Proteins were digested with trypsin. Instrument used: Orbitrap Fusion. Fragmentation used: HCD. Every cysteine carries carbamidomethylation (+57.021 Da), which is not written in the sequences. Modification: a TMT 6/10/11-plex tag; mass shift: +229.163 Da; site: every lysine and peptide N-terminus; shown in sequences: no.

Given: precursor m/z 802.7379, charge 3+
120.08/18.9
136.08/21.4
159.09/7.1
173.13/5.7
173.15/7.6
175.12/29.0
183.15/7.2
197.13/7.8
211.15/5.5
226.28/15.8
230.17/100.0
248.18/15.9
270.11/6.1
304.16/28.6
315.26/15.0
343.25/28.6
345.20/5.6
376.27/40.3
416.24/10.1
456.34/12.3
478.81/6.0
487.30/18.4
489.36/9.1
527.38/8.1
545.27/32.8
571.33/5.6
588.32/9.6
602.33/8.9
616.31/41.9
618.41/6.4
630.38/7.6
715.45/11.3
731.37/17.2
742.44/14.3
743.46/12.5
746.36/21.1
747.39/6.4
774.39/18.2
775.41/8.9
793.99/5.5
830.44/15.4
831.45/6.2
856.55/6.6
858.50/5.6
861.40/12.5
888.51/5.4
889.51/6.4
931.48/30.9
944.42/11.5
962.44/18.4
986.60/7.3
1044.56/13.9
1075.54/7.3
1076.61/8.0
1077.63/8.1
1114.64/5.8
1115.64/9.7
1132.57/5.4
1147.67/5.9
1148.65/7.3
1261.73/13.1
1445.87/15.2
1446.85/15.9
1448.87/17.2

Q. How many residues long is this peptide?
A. Length: 19 residues.

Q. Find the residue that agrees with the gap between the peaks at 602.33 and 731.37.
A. The gap amounts to 129.04; the matching residue is glutamate (E) at residue mass 129.04.

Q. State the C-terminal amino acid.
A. R = arginine.

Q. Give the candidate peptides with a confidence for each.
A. WNTDN[Deamidated]TLGTEITVEDQLAR
Match probability: 95%
Other possibilities: none

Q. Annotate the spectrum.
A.
159.09: imm. W
175.12: y1
230.17: intact tag
487.30: y4
602.33: y5
731.37: y6
746.36: b4
830.44: y7
861.40: b5
931.48: y8
944.42: b6-H2O
962.44: b6
1044.56: y9
1075.54: b7

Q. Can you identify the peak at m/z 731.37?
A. Assignment for m/z 731.37: y6, i.e. the last 6 residues (EDQLAR), charge 1+.

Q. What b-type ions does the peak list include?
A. b4, b5, b6 and b7.

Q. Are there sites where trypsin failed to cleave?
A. Missed cleavages: none.